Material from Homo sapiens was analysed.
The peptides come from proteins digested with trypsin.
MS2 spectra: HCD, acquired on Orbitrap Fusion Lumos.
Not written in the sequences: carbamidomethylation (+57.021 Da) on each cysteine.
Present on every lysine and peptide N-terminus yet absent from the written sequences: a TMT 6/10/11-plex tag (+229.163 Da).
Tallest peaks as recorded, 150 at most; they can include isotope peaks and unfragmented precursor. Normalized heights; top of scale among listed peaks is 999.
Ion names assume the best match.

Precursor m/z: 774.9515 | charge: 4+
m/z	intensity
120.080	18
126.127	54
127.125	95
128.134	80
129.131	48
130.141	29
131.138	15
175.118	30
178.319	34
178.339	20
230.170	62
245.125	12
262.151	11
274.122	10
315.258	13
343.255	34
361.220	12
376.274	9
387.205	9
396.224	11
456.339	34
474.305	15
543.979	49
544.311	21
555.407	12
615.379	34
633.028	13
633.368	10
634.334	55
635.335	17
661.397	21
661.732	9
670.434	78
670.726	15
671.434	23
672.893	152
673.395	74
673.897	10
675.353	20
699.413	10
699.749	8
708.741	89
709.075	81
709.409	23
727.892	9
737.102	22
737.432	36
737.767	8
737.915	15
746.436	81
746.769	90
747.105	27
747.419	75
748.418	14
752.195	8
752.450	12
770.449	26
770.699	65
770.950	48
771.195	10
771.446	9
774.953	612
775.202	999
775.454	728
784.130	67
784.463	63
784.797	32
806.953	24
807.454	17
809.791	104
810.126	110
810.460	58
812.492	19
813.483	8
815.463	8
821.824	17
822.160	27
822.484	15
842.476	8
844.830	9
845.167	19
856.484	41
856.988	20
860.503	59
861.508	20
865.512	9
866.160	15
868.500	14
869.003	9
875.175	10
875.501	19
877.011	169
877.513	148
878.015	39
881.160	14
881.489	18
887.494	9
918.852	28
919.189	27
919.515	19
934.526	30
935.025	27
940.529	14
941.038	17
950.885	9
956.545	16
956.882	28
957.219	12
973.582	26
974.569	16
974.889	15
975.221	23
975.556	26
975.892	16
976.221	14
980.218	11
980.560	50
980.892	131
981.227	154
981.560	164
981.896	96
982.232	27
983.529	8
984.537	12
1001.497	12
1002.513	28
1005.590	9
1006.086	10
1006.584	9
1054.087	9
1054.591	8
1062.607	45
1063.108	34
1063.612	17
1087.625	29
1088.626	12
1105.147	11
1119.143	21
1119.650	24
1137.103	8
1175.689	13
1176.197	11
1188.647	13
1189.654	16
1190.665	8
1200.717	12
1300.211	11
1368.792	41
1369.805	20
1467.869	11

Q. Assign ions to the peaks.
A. 775.202 [p^4 13C], 775.454 [p^4 13C2], 774.953 [p^4], 877.011 [y15^2], 672.893 [b8^2], 877.513 [y15^2 13C], 810.126 [y19^3 13C], 809.791 [y19^3], 127.125 [tag reporter], 746.769 [b16^3 13C], 708.741 [b15^3], 746.436 [b16^3], 709.075 [b15^3 13C], 128.134 [tag reporter], 670.434 [b4], 747.419 [y6], 673.395 [b8^2 13C], 784.130 [b17^3], 770.699 [p-NH3^4], 784.463 [b17^3 13C], 230.170 [intact tag], 860.503 [y7], 810.460 [y19^3 13C2], 634.334 [y5], 126.127 [tag reporter], 543.979 [b10^3], 770.950 [p-NH3^4 13C], 129.131 [tag reporter], 1062.607 [b15^2], 1368.792 [y12], 856.484 [b11-NH3^2], 878.015 [y15^2 13C2], 615.379 [b7^2], 1063.108 [b15^2 13C], 343.255 [b1], 456.339 [b2], 784.797 [b17^3 13C2], 934.526 [y16^2], 175.118 [y1], 130.141 [tag reporter], 1087.625 [y9], 918.852 [y22^3], 822.160 [b18^3 13C], 935.025 [y16^2 13C], 919.189 [y22^3 13C], 747.105 [b16^3 13C2], 770.449 [p-H2O^4], 973.582 [y8], 975.556 [b22^3 13C2], 806.953 [b10-NH3^2], 1119.650 [b16^2 13C], 671.434 [b4 13C], 975.221 [b22^3 13C], 709.409 [b15^3 13C2], 1119.143 [b16^2], 544.311 [b10^3 13C], 1369.805 [y12 13C], 861.508 [y7 13C], 856.988 [b11-NH3^2 13C], 675.353 [internal DSKD], 919.515 [y22^3 13C2], 812.492 [y14^2], 881.489 [y21^3 13C], 807.454 [b10-NH3^2 13C], 821.824 [b18^3], 635.335 [y5 13C], 941.038 [b13-NH3^2 13C], 1063.612 [b15^2 13C2], 975.892 [b22^3 13C3], 670.726 [b14^3], 974.889 [b22^3], 131.138 [tag reporter], 474.305 [y4], 748.418 [y6 13C], 868.500 [y15-NH3^2], 881.160 [y21^3], 940.529 [b13-NH3^2], 633.028 [b13^3], 315.258 [a1], 1175.689 [b17^2], 245.125 [y2-NH3], 555.407 [b3], 1200.717 [y10], 1088.626 [y9 13C], 361.220 [y3], 262.151 [y2], 396.224 [internal PALN], 1176.197 [b17^2 13C], 1467.869 [y13], 274.122 [internal IC], 771.195 [p-NH3^4 13C2], 875.175 [b19^3], 633.368 [b13^3 13C], 1006.086 [b14^2 13C], 673.897 [b8^2 13C2], 869.003 [y15-NH3^2 13C], 771.446 [p-NH3^4 13C3], 1005.590 [b14^2], 1006.584 [b14^2 13C2], 387.205 [internal LIC], 1054.087 [b15-NH3^2], 1054.591 [b15-NH3^2 13C], 983.529 [y17-NH3^2], 815.463 [b10^2]

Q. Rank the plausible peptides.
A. LLVDSKDDERVPALNLLICLVSR
Chance of being right: 0.99

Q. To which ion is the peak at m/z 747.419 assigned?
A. Peak at m/z 747.419, assigned y6: the last 6 residues (ICLVSR), charge 1+.

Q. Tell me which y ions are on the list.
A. y1, y2, y3, y4, y5, y6, y7, y8, y9, y10, y12, y13, y14, y15, y16, y19, y21 and y22.

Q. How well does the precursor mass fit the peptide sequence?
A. The expected m/z is 774.9518, making the error -0.4 ppm.